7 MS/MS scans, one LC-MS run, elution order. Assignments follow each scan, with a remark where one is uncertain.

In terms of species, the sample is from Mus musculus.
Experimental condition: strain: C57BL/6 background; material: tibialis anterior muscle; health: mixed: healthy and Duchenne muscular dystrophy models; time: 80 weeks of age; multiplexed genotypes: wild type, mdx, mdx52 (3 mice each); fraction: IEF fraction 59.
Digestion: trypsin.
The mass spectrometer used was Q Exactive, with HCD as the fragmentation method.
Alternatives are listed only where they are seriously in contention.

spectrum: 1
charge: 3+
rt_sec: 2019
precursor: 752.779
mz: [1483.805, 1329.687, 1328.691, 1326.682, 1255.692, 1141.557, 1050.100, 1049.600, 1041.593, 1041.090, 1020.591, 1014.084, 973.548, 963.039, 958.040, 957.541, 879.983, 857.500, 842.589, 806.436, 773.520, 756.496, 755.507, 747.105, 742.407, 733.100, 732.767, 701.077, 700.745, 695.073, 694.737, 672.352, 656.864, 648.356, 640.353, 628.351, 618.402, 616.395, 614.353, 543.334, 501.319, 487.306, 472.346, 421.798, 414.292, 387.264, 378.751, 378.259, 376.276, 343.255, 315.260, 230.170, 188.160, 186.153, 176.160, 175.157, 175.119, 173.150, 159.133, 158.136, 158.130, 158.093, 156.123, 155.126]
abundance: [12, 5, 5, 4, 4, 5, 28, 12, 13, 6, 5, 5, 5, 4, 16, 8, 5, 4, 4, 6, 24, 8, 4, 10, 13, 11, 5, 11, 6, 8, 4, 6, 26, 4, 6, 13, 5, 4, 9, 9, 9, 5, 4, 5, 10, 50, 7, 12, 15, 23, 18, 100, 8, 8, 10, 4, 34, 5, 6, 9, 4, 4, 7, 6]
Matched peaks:
- y1-NH3, 158.093
- y1, 175.119
- cleaved tag, 230.170
- a1, 315.260
- b1, 343.255
- y4-NH3++, 378.751
- y4++, 387.264
- b2, 414.292
- y6++, 501.319
- b3, 543.334
- b7++, 628.351
- b9++, 742.407
- parent-NH3+++, 747.105
- y4-H2O, 755.507
- y4-NH3, 756.496
- y4, 773.520
- b10++, 806.436
- y10++, 857.500
- y12++, 957.541
- y12++ iso1, 958.040
- b7, 1255.692
- b9, 1483.805
Rank 1: [+229.1629]-IAEK[+229.1629]D[-18.0106]EEIDQLK[+229.1629]R - 65%; alternatively [+229.1629]-IAEK[+229.1629]DE[-18.0106]EIDQLK[+229.1629]R - 10%; alternatively [+229.1629]-IAEK[+229.1629]DEE[-18.0106]IDQLK[+229.1629]R - 10%

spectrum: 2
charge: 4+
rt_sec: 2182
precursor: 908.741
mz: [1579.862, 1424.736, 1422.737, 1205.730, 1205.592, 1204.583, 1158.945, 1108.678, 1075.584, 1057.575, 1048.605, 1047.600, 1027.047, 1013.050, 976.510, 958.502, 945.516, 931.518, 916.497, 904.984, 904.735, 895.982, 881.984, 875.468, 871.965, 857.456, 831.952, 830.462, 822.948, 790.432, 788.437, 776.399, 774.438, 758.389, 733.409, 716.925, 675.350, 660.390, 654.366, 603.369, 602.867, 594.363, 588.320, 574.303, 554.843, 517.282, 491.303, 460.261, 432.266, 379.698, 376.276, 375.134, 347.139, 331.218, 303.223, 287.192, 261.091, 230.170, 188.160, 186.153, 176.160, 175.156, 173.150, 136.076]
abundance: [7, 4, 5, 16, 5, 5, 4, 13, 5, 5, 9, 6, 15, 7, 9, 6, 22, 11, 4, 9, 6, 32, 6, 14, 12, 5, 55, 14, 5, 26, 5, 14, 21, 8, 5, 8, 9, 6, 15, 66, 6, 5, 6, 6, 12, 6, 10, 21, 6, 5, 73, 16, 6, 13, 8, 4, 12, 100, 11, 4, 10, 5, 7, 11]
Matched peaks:
- imm Y, 136.076
- cleaved tag, 230.170
- int PM[+31.9898], 261.091
- a1, 303.223
- b1, 331.218
- int PM[+31.9898]N, 375.134
- y1, 376.276
- a2, 432.266
- b2, 460.261
- y2, 491.303
- b3, 517.282
- y5++, 554.843
- b4, 574.303
- int K[+229.1629]DD, 588.320
- y6-H2O++, 594.363
- y6++, 603.369
- y3, 654.366
- y7++, 660.390
- b5, 675.350
- b10++, 716.925
- int PK[+229.1629]YD, 733.409
- b6-H2O, 758.389
- b11++, 774.438
- b6, 776.399
- y9++, 790.432
- b12-H2O++, 822.948
- int PPK[+229.1629]YD, 830.462
- b12++, 831.952
- b7-H2O, 857.456
- y10++, 871.965
- b7, 875.468
- b13++, 895.982
- b14++, 945.516
- b8-H2O, 958.502
- b8, 976.510
- b15++, 1027.047
- b9-H2O, 1057.575
- b9, 1075.584
- y5, 1108.678
- b18-NH3++, 1205.592
- y6, 1205.730
- y9, 1579.862
Rank 1: [+229.1629]-TEGGTTVTVK[+229.1629]DDQVYPM[+31.9898]NPPK[+229.1629]YDK[+229.1629] - 85%; alternatively something unlisted - 15%
Explained intensity: 84% | Bonds covered: 21 of 23 | Order not shown by the fragments: P16-M17, P20-K21

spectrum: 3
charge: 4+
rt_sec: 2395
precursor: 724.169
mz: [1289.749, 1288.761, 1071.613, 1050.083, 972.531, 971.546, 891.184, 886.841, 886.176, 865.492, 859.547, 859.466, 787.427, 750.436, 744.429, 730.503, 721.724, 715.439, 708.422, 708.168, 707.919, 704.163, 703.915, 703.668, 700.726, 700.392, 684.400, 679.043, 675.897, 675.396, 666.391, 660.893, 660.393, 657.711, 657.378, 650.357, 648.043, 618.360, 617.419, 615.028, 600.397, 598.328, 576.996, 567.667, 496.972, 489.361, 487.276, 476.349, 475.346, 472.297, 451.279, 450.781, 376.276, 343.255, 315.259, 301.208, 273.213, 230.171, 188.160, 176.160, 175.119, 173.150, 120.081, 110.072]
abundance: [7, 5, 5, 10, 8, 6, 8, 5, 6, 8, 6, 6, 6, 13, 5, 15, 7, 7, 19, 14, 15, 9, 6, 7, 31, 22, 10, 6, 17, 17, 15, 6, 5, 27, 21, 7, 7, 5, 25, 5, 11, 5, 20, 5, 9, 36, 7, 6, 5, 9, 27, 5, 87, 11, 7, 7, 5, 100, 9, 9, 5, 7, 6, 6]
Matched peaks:
- cleaved tag, 230.171
- a1, 273.213
- b1, 301.208
- y1, 376.276
- b4++, 451.279
- y2, 489.361
- b9+++, 598.328
- y3-NH3, 600.397
- y3, 617.419
- parent-CH4SO++++, 707.919
- parent-CH4SO++++ iso1, 708.168
- parent-CH4SO++++ iso2, 708.422
- b12+++, 721.724
- y4, 730.503
- b7-NH3++, 750.436
- y5, 859.547
Rank 1: [+229.1629]-AQK[+229.1629]DEEK[+229.1629]M[+15.9949]EIQEIQLK[+229.1629] with an M+1 precursor - 85%; alternatively something unlisted - 15%
Explained intensity: 47% | Bonds covered: 8 of 15 | Order not shown by the fragments: Q2-D4, E5-E9, I10-Q11

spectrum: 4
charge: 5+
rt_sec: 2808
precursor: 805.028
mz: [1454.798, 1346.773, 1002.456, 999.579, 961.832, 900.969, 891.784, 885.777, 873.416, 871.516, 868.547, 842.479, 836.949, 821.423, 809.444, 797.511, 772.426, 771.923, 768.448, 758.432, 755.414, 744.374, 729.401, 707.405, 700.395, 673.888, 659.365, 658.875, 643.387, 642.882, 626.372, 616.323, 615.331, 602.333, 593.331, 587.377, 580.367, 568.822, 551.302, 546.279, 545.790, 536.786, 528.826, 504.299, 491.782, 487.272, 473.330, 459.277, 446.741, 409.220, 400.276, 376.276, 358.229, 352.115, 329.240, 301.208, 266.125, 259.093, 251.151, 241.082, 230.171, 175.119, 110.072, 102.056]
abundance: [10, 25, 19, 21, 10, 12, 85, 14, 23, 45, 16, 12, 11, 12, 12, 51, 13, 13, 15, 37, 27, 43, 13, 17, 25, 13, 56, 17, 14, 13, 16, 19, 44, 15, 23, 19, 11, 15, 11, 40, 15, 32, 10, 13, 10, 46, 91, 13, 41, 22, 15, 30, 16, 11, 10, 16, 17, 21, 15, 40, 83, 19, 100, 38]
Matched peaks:
- imm E, 102.056
- imm H, 110.072
- y1, 175.119
- cleaved tag, 230.171
- int EE-H2O, 241.082
- int LH, 251.151
- int EE, 259.093
- int HQ, 266.125
- b1, 301.208
- b2, 358.229
- y3, 409.220
- a3, 459.277
- b3, 487.272
- y8-NH3++, 491.782
- y4, 546.279
- y9++, 568.822
- b4, 615.331
- y5, 659.365
- y11++, 673.888
- b5, 744.374
- y6, 758.432
- y7, 871.516
- b6, 873.416
- b17+++, 891.784
- b19+++, 961.832
- y8, 999.579
- b7, 1002.456
- y11, 1346.773
Rank 1: [+229.1629]-AGEQEEEEEEVEEK[+229.1629]K[+229.1629]PDPLHQLVLHFSR with an M+2 precursor - 99%
Explained intensity: 57% | Bonds covered: 16 of 27 | Order not shown by the fragments: E8-D17, P18-L19, F26-S27

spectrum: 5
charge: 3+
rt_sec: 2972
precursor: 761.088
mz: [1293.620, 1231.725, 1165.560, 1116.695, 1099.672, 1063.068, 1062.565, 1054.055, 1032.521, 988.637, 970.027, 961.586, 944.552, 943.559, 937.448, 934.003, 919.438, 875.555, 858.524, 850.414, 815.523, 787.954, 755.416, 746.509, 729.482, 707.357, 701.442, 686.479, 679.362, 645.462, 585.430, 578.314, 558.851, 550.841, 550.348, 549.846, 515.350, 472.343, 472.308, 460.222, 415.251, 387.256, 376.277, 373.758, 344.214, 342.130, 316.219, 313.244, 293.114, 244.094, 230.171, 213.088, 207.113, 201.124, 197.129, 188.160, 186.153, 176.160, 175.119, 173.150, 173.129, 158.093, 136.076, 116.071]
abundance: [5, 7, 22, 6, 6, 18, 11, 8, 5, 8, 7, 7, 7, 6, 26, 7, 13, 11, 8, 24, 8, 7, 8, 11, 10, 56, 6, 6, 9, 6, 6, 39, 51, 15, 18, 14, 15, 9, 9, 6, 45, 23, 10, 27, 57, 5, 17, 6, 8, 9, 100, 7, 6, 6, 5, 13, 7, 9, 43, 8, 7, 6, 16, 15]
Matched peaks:
- imm Y, 136.076
- y1-NH3, 158.093
- int SL-CO, 173.129
- y1, 175.119
- int SL, 201.124
- cleaved tag, 230.171
- int DQ, 244.094
- int YE, 293.114
- a1, 316.219
- b1, 344.214
- y4++, 373.758
- a2, 387.256
- b2, 415.251
- y2-NH3, 515.350
- y7-H2O++, 549.846
- y7-H2O++ iso1, 550.348
- y7++, 558.851
- b3, 578.314
- y3, 645.462
- a4, 679.362
- int ETLK[+229.1629], 701.442
- b4, 707.357
- y4-NH3, 729.482
- y4, 746.509
- parent-NH3+++, 755.416
- y11++, 787.954
- b5, 850.414
- y5-NH3, 858.524
- y5, 875.555
- b6-H2O, 919.438
- y13++, 934.003
- b6, 937.448
- y6, 988.637
- b7-H2O, 1032.521
- y7-NH3, 1099.672
- y7, 1116.695
- b8, 1165.560
- y8, 1231.725
- b9, 1293.620
Rank 1: [+229.1629]-NAYEE[+14.0157]SLDQLETLK[+229.1629]R - 90%
Explained intensity: 78% | Bonds covered: 13 of 14 | Order not shown by the fragments: L13-K14

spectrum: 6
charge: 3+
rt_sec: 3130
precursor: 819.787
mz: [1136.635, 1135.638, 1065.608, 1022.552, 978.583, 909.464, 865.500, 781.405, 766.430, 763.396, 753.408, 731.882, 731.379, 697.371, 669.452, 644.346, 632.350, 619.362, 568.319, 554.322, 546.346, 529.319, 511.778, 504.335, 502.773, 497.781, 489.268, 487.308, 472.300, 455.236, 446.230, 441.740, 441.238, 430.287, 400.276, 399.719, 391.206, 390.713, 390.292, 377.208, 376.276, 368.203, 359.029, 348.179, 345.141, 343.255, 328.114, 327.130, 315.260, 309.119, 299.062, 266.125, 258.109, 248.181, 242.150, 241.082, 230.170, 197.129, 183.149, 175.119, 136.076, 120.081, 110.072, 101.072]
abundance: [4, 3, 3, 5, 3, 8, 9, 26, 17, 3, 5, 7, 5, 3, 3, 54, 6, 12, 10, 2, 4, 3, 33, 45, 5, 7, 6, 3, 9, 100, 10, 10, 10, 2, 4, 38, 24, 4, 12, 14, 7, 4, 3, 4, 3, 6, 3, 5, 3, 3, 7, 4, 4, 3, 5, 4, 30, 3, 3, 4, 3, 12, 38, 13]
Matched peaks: none
Rank 1: unidentified

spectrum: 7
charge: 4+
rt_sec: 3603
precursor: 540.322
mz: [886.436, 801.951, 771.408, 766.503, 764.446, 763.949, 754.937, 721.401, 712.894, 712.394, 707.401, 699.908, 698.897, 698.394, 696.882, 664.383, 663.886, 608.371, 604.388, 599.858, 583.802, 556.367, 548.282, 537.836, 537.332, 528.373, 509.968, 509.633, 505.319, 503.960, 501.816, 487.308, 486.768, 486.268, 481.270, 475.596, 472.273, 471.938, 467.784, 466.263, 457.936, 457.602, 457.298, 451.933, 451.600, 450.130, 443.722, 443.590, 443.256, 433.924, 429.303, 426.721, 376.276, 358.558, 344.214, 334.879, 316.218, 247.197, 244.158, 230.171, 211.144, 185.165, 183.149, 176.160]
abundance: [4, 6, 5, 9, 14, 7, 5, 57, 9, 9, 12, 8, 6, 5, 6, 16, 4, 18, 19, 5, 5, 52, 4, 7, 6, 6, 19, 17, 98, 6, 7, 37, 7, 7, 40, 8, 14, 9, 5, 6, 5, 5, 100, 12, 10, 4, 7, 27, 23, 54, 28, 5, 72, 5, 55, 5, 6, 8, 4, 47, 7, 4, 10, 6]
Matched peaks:
- int PL-CO, 183.149
- int PL, 211.144
- cleaved tag, 230.171
- y2-H2O++, 244.158
- a1, 316.218
- b1, 344.214
- y1, 376.276
- a2, 429.303
- int APE[+37.9469]N, 450.130
- b2, 457.298
- y2-H2O, 487.308
- y2, 505.319
- a3, 528.373
- y7++, 548.282
- b3, 556.367
- y8++, 583.802
- y3, 604.388
- y10++, 696.882
- b5, 766.503
- y12++, 801.951
Rank 1: [+229.1629]-NLVPLLLAPENLVEK[+229.1629] with a calcium ion in place of two protons (+37.947 Da) (unlocalised) - 90%